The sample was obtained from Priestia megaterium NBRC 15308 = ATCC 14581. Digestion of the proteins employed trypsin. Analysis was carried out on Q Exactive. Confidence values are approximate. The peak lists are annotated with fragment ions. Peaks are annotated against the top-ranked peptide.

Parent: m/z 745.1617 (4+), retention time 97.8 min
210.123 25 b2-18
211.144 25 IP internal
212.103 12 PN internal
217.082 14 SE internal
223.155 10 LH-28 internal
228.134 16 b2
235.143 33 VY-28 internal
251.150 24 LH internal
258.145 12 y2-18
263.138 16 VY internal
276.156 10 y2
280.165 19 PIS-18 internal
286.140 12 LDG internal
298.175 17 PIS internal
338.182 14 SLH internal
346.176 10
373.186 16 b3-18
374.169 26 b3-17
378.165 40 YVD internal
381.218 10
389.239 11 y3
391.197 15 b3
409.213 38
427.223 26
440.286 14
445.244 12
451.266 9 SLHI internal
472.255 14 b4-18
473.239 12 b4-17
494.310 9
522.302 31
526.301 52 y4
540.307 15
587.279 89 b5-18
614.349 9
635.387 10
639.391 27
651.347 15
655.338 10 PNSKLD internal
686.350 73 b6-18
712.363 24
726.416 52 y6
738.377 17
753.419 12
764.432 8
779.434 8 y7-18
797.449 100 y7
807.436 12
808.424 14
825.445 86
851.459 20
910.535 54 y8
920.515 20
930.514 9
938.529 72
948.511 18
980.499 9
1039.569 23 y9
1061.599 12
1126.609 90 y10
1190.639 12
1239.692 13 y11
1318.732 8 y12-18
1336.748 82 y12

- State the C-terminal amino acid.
  Lysine, K.

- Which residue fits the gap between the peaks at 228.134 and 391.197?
  A residue mass of 163.063, that of tyrosine (Y), matches the observed gap of 163.063.

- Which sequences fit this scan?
  QVYVDVPNSKLDGIIPISELASLHIEK
Probability: 99%
Next best: none in contention

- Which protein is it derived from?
  S1 motif domain-containing protein (BG04_1262, A0A0B6AJK4), residues 30 to 56.

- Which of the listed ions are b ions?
  b2 and b3.

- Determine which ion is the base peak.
  Peak m/z 797.449 -> y7: the last 7 residues (ASLHIEK), charge 1+.